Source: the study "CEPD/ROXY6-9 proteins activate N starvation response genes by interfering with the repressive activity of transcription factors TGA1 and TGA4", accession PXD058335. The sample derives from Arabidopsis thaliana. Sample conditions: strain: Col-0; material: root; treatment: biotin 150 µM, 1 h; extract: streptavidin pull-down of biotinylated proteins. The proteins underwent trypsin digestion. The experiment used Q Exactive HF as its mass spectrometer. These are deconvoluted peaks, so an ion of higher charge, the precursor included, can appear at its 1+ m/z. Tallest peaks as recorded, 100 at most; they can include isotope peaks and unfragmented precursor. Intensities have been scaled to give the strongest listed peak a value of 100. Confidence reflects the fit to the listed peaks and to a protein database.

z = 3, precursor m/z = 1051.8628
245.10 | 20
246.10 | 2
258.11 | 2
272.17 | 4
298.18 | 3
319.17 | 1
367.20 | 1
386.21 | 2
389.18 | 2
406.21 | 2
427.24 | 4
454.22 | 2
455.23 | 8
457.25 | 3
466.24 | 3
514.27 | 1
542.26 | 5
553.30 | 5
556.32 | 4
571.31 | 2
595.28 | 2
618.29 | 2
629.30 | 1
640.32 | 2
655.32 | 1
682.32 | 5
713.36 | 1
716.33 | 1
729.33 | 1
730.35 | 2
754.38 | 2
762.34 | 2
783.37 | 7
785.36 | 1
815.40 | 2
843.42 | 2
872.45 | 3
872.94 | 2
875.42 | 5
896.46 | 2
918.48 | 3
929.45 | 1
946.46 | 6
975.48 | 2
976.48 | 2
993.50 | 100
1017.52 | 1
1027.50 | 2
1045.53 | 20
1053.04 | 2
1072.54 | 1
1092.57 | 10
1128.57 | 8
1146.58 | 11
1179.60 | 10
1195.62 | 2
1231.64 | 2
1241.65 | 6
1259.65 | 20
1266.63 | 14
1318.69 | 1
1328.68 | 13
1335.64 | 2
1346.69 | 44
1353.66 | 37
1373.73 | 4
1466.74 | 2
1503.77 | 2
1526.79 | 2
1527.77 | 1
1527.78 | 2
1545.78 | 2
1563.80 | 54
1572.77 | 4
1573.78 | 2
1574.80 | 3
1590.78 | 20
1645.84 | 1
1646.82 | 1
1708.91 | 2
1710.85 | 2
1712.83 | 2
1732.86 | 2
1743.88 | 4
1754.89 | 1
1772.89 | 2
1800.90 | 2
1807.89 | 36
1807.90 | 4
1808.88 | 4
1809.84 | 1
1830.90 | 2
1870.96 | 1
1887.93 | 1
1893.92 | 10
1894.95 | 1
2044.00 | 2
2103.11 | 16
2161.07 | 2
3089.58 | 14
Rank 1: KYNPDGSLAVTLSPM[Oxidation]PISSSVPLTSEFGSR
Est. probability: 0.99
Mods: oxidation on M15 | Molecular formula: C138H221N35O47S | Calculated mass: 3152.5700 Da | Error: -1.1 ppm
Ion assignments: 319.17: y(3), 466.24: y(4), 595.28: y(5), 682.32: y(6), 783.37: y(7), 896.46: y(8), 993.50: y(9), 1092.57: y(10), 1179.60: y(11), 1266.63: y(12), 1353.66: y(13), 1466.74: y(14), 1563.80: y(15), 1710.85: y(16), 1807.89: y(17), 406.21: b(3), 618.29: b(5), 762.34: b(7), 875.42: b(8), 946.46: b(9), 1045.53: b(10), 1146.58: b(11), 1259.65: b(12), 1346.69: b(13), 1590.78: b(15), 1800.90: b(17), 2161.07: b(21), 975.48: y(9)-18, 1335.64: y(13)-18, 1545.78: y(15)-18, 1743.88: y(17)-64, 1231.64: y(24)-17^2, 389.18: b(3)-17, 514.27: b(10)-18^2, 1128.57: b(11)-18, 1241.65: b(12)-18, 1328.68: b(13)-18, 1526.79: b(15)-64, 1572.77: b(15)-18, 2044.00: b(20)-18, 1072.54: b(21)-17^2, 1318.69: a(13), 245.10: PM[Oxidation] internal, 298.18: LSP internal, 455.23: PM[Oxidation]PI internal, 542.26: PM[Oxidation]PIS internal, 571.31: PISSSV internal, 629.30: PM[Oxidation]PISS internal, 246.10: PM[Oxidation] internal+i, 1573.78: b(15)-18+i, 1574.80: b(15)-18+2i, 1808.88: y(17)+i